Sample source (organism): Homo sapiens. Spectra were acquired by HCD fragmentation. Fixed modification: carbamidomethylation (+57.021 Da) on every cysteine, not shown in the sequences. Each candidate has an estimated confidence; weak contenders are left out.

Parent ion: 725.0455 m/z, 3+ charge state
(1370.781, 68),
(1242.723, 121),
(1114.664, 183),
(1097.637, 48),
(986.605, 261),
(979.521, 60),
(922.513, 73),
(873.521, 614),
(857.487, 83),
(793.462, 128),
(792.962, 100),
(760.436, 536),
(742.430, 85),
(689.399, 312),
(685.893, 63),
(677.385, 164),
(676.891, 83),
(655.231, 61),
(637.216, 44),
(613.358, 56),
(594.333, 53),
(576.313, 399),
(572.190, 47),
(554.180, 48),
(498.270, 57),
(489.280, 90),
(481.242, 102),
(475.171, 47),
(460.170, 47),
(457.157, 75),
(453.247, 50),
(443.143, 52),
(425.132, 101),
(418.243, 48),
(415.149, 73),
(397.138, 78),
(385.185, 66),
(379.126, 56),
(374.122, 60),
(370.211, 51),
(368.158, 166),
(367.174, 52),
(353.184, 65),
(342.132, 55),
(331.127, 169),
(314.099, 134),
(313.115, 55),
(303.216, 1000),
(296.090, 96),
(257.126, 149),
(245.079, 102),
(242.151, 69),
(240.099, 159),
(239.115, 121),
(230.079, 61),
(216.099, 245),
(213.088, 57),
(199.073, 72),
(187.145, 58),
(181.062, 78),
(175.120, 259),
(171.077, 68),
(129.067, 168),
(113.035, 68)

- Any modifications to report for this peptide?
  No modifications to list.

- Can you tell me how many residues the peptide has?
  19 residues long.

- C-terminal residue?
  R, arginine.

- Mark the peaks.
  175.120: y1+ +R; 303.216: y2+ +K; 418.243: y3+ +D; 489.280: y4+ +A; 576.313: y5+ +S; 689.399: y6+ +L; 760.436: y7+ +A; 873.521: y8+ +L; 986.605: y9+ +I; 1114.664: y10+ +Q; 1242.723: y11+ +Q; 1370.781: y12+ +Q; 685.893: y12++; 792.962: y14++ +TI; 857.487: y15++ +E; 979.521: y17++ +DE; 216.099: b2+ +TN; 331.127: b3+ +D; 460.170: b4+ +E; 1097.637: y10-NH3+; 613.358: y11-NH3++; 676.891: y12-H2O++; 677.385: y12-NH3++; 199.073: b2-NH3+; 313.115: b3-H2O+; 314.099: b3-NH3+; 443.143: b4-NH3+; 572.190: b5-NH3+; 230.079: ND internal; 242.151: IQ internal; 245.079: DE internal; 257.126: QQ internal; 370.211: IQQ internal; 374.122: DEE internal; 385.185: QQQ internal; 475.171: DEET internal; 498.270: IQQQ internal; 793.462: y14++ iso1

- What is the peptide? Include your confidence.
  TNDEETIQQQILALSADKR, high, 99%

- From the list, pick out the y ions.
  y1, y2, y3, y4, y5, y6, y7, y8, y9, y10, y11, y12, y14, y15 and y17.

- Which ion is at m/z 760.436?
  The identity of the m/z 760.436 peak is y7+: the last 7 residues (ALSADKR), charge 1+.

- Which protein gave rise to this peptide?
  Synapse-associated protein 1 (SYAP1, Q96A49), residues 130 to 148.